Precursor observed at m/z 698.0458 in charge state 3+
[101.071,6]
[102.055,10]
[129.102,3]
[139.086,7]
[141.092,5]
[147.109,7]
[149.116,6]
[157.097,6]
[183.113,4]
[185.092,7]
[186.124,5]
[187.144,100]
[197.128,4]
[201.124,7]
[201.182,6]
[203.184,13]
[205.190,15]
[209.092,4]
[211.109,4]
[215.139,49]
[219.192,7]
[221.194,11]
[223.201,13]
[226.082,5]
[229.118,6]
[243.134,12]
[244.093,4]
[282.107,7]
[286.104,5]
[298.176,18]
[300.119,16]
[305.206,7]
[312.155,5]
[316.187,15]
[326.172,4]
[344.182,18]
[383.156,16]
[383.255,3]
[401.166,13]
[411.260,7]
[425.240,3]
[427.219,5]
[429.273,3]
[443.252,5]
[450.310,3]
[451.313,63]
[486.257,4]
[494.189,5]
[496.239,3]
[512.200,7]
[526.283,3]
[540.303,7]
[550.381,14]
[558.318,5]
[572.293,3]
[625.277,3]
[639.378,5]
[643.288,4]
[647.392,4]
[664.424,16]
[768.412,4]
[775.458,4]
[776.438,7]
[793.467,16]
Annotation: 451.313 y1 +K[+304.2054], 550.381 y2 +V, 664.424 y3 +N, 793.467 y4 +E, 215.139 b2 +TI, 316.187 b3 +T, 429.273 b4 +L, 558.318 b5 +E, 647.392 y3-NH3, 775.458 y4-H2O, 776.438 y4-NH3, 197.128 b2-H2O, 298.176 b3-H2O, 411.260 b4-H2O, 540.303 b5-H2O, 639.378 b6-H2O, 768.412 b7-H2O, 187.144 a2, 157.097 internal PS-CO, 185.092 internal PS, 201.124 internal EV-CO, 211.109 internal EV-H2O, 226.082 internal EN-H2O, 229.118 internal EV, 243.134 internal LE, 244.093 internal EN, 282.107 internal PSD-H2O, 300.119 internal PSD, 326.172 internal VEP, 344.182 internal TLE, 401.166 internal PSDT, 643.288 internal PSDTIE, 102.055 Imm-E
Assignment: TITLEVEPSDTIENVK[+304.2054] - 0.99
Error: -4.7 ppm; Observed mass: 2091.116 Da; Order not fixed by the main ion series: T1-I2, V6-I12

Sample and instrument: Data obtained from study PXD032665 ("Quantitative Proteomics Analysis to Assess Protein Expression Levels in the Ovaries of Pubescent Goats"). Biological source: Capra hircus. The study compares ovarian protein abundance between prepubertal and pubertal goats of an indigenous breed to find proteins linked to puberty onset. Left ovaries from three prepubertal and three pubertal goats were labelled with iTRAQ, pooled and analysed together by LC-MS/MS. The sample: strain: Anhui white goat; material: ovary; itraq mix: prepubertal and pubertal ovaries. The protease used was trypsin. The instrument in this experiment was Q Exactive HF.